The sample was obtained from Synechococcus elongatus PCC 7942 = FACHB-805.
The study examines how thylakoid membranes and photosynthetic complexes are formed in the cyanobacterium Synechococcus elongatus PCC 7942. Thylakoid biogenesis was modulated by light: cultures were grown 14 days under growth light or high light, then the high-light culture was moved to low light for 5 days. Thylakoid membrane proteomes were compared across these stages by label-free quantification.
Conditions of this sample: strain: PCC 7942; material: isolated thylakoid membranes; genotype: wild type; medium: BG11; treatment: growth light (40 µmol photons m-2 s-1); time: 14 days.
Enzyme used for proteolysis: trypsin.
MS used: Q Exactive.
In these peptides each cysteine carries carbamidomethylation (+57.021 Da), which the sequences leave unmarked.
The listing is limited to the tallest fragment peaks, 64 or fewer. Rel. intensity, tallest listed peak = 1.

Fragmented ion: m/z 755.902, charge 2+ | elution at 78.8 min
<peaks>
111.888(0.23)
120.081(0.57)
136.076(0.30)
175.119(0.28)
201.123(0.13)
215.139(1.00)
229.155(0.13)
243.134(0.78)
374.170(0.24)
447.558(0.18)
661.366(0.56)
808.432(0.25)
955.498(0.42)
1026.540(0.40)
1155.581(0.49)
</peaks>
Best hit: ELIEAFFPEFIR 0.99
Theoretical neutral mass: 1509.7868 Da; Backbone bonds with an ion: 7 of 11; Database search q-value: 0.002; Protein's organism: Synechococcus elongatus; Stretches of unproven order: E1-L2, P8-I11
Peaks accounted for: 120.081: imm(F), 175.119: y1, 215.139: a2, 243.134: b2, 374.170: internal FPE, 661.366: y5, 808.432: y6, 955.498: y7, 1026.540: y8, 1155.581: y9